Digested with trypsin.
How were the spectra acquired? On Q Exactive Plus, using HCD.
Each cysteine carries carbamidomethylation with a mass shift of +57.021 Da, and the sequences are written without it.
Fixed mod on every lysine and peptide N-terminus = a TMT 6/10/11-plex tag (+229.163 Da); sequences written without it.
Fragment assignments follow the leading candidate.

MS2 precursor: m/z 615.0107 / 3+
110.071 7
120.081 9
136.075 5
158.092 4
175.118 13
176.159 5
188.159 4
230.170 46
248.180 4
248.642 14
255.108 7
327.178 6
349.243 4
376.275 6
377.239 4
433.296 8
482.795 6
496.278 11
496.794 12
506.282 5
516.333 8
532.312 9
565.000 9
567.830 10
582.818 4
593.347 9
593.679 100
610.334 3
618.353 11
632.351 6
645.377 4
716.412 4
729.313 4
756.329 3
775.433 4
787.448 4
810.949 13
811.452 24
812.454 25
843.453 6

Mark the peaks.
y1 +K (376.275), y2 +G (433.296), b1 +F (377.239), b2 +E (506.282), b4^2 +KE (496.794), b5^2 +A (532.312), b6^2 +A (567.830), b7^2 +E (632.351), y3-CH4SO (516.333), y4-CH4SO (645.377), y5-CH4SO (716.412), y6-CH4SO (787.448), a1 (349.243), precursor-CH4SO^3 (593.679), F immonium (120.081), tag ion (230.170)

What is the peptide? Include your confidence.
1) FEKEAAEM[Oxidation]GK	firm